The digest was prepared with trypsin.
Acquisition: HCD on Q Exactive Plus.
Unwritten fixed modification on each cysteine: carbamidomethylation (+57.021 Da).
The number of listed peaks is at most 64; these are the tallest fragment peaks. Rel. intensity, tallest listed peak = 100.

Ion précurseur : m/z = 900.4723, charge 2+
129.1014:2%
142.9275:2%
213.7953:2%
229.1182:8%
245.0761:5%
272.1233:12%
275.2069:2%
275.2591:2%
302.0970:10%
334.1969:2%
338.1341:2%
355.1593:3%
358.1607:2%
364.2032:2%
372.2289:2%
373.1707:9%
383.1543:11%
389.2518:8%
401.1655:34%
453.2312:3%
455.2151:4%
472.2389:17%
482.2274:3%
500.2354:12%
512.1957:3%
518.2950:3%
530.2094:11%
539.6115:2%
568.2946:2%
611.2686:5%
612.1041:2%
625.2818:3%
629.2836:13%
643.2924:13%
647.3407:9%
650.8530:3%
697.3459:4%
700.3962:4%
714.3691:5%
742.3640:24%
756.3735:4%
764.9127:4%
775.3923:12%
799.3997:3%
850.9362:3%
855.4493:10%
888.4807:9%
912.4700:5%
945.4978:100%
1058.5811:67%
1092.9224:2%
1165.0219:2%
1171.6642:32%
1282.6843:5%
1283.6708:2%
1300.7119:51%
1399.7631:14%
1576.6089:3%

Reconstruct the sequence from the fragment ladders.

Precursor m/z 900.4723 at 2+ works out to 1798.930 Da neutral mass.

The y ions, taken from the C-terminus, build up from water plus a proton (19.018):
y2 275.2069: +256.1891 = tentatively K + K
y3 389.2518: +114.0449 = N
y4 518.2950: +129.0432 = E
y5 647.3407: +129.0457 = E
y6 775.3923: +128.0516 = Q
y7 888.4807: +113.0884 = L/I
y8 945.4978: +57.0171 = G
y9 1058.5811: +113.0833 = L/I
y10 1171.6642: +113.0831 = L/I
y11 1300.7119: +129.0477 = E
y12 1399.7631: +99.0512 = V
From the end of the y ladder to the whole peptide (MH+): 400.17 = unidentified residues

Reading from the N-terminal end, the b series starts at a proton (1.007):
b 272.1233: +271.1160 = a mass that would fit D + R
b 401.1655: +129.0422 = E
b 500.2354: +99.0699 = V
b 629.2836: +129.0482 = E
b 742.3640: +113.0804 = L/I
b 855.4493: +113.0853 = L/I
b 912.4700: +57.0207 = G

Reading, N- to C-terminus: [271.1160]EVELLGLQEEN[256.1891] (unresolved stretches are given as masses). L stands for leucine or isoleucine, which have the same mass.

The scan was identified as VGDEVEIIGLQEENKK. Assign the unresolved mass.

271.1160 Da is VGD, whose residues add up to 271.117.
256.1891 Da is KK, whose residues add up to 256.190.
Calculated mass 1798.931 Da; observed 1798.930 Da.

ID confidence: 99%
Fragment matches:
y2: 275.2069
y3: 389.2518
y4: 518.2950
y5: 647.3407
y6: 775.3923
y7: 888.4807
y8: 945.4978
y9: 1058.5811
y10: 1171.6642
y11: 1300.7119
y11(2+): 650.8530
y12: 1399.7631
y12(2+): 700.3962
y13(2+): 764.9127
y15(2+): 850.9362
b3: 272.1233
b4: 401.1655
b5: 500.2354
b6: 629.2836
b7: 742.3640
b8: 855.4493
b9: 912.4700
y3-NH3: 372.2289
y11-H2O: 1282.6843
y11-NH3: 1283.6708
b4-H2O: 383.1543
b5-H2O: 482.2274
b6-H2O: 611.2686
a2: 129.1014
a4: 373.1707
a5: 472.2389
a7: 714.3691
internal-EV: 229.1182
internal-DE: 245.0761
internal-GDE: 302.0970
internal-EVE: 358.1607